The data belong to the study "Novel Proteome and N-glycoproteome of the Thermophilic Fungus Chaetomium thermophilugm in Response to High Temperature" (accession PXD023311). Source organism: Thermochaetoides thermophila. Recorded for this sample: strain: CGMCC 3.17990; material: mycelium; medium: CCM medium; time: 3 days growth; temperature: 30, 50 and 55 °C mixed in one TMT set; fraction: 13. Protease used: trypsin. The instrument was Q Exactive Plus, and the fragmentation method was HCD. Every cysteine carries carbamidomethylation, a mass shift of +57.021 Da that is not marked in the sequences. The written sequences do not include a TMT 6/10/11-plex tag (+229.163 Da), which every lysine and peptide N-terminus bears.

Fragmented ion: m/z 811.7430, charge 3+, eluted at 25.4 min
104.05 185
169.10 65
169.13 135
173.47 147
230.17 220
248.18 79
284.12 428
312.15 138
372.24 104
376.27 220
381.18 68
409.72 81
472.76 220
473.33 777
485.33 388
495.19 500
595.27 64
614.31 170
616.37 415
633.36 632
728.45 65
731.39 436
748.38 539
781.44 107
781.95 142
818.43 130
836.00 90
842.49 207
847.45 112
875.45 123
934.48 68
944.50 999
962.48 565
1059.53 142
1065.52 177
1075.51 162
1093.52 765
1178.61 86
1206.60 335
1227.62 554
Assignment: AAIMN(+0.98)SGSMIPADPVDCPK - high
PTMs: deamidation on N5; Elemental formula: C98[13C]8H175N23[15N]2O33S3; Precursor error: -3.4 ppm; Explained intensity: 86%; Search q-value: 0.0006; Protein match: Carboxylic ester hydrolase (CTHT_0020750, G0S3E7); Species: Chaetomium thermophilum; Observed mass: 2432.207 Da
Peak identities: 944.50 (y6); 473.33 (y2); 1093.52 (b9); 633.36 (y3); 962.48 (b8); 1227.62 (y9); 748.38 (y4); 731.39 (b5); 284.12 (internal PAD); 616.37 (b4); 485.33 (b3); 1206.60 (b10); 472.76 (y6²⁺); 230.17 (tag ion); 376.27 (y1); 104.05 (immonium M); 1065.52 (a9); 614.31 (y9²⁺); 1075.51 (b9-H2O); 1059.53 (y7); 312.15 (internal DPV); 818.43 (b6); 875.45 (b7); 847.45 (y5); 372.24 (b2); 1178.61 (a10); 381.18 (internal PADP); 934.48 (a8); 169.10 (internal PA); 595.27 (internal PADPVD)